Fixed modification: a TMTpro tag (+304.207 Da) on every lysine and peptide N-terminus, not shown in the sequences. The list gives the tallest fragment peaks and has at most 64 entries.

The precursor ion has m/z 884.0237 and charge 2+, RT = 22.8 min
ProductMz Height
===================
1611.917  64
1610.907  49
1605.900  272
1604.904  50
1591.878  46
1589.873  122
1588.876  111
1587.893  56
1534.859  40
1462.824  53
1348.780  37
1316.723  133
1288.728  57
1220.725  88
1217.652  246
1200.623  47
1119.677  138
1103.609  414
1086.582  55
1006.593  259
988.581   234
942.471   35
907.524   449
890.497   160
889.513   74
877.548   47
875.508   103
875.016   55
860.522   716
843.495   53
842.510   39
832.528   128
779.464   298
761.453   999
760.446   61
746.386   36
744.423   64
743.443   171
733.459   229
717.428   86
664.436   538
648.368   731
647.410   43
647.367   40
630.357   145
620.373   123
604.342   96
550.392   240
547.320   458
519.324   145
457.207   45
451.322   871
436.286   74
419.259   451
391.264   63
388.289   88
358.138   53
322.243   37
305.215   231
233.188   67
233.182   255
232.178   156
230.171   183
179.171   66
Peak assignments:
451.322	y1 +K
550.392	y2 +V
664.436	y3 +N
779.464	y4 +D
907.524	y5 +Q
1006.593	y6 +V
1119.677	y7 +L
1220.725	y8 +T
1348.780	y9 +Q
419.259	b1 +N
547.320	b2 +Q
648.368	b3 +T
761.453	b4 +L
860.522	b5 +V
988.581	b6 +Q
1103.609	b7 +D
1217.652	b8 +N
1316.723	b9 +V
647.410	y3-NH3
889.513	y5-H2O
890.497	y5-NH3
630.357	b3-H2O
743.443	b4-H2O
744.423	b4-NH3
842.510	b5-H2O
843.495	b5-NH3
1086.582	b7-NH3
1200.623	b8-NH3
391.264	a1
519.324	a2
620.373	a3
733.459	a4
832.528	a5
1288.728	a9
875.016	parent-H2O^2
875.508	parent-NH3^2
358.138	internal QDN
457.207	internal VQDN
305.215	tag ion
Best candidate: NQTLVQDNVK
Probability: 99%
Modified residues: only the fixed ones
Chemical formula: C64[13C]14H133N17[15N]4O24
Theoretical neutral mass: 1766.0183 Da
Error: +8.2 ppm
Bonds covered: 9 of 9
Protein: Aquaporin-1 (Aqp1, Q02013)
Protein positions: 42-51
Precursor neutral mass: 1766.033 Da
Order not fixed by the main ion series: none

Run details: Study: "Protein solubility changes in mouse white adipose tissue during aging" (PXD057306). The sample was sourced from Mus musculus. Tissue fractions run on short SDS gels, in-gel trypsin digestion, 18-plex TMT labeling, pooling, basic pH reverse phase fractionation; nano C18 90 min gradient, Q Exactive HF data-dependent HCD MS/MS. Proteins were cut into peptides with trypsin. Instrument: Q Exactive HF (fragmentation by HCD).